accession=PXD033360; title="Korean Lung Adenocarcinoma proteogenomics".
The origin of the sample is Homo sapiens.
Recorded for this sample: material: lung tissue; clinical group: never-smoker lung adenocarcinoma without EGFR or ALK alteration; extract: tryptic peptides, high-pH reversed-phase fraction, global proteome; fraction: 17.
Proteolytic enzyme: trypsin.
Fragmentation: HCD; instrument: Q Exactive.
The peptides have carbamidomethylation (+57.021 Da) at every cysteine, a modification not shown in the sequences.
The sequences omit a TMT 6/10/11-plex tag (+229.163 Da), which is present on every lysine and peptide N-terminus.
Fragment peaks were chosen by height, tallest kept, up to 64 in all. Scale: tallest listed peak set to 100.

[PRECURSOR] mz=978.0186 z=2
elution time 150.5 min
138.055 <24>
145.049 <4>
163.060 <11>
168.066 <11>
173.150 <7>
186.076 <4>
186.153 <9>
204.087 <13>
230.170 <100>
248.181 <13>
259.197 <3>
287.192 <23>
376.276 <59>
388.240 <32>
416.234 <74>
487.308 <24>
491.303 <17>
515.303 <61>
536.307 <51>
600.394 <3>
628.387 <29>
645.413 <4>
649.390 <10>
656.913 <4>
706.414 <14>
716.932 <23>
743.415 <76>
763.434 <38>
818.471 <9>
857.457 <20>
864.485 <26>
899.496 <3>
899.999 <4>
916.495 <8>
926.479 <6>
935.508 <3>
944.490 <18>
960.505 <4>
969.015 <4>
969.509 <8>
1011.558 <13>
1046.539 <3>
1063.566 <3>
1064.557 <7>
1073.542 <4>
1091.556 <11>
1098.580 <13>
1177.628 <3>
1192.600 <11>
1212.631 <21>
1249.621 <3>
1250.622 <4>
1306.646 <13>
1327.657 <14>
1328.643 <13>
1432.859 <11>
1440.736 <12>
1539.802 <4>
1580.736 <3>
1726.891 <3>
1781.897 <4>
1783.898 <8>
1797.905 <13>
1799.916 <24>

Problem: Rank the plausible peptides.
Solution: GEVLDNSFTGGICK
Match probability: 99%
Alternatives: none

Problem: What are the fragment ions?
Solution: 230.170 = whole tag | 259.197 = a1 | 287.192 = b1 | 376.276 = y1 | 388.240 = a2 | 416.234 = b2 | 487.308 = a3 | 515.303 = b3 | 536.307 = y2 | 600.394 = a4 | 628.387 = b4 | 649.390 = y3 | 706.414 = y4 | 743.415 = b5 | 763.434 = y5 | 857.457 = b6 | 864.485 = y6 | 916.495 = a7 | 926.479 = b7-H2O | 944.490 = b7 | 969.015 = precursor-H2O 2+ | 969.509 = precursor-NH3 2+ | 1011.558 = y7 | 1063.566 = a8 | 1073.542 = b8-H2O | 1091.556 = b8 | 1098.580 = y8 | 1192.600 = b9 | 1212.631 = y9 | 1249.621 = b10 | 1250.622 = b10 M+1 | 1306.646 = b11 | 1327.657 = y10 | 1440.736 = y11 | 1539.802 = y12

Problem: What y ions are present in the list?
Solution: y1, y2, y3, y4, y5, y6, y7, y8, y9, y10, y11 and y12.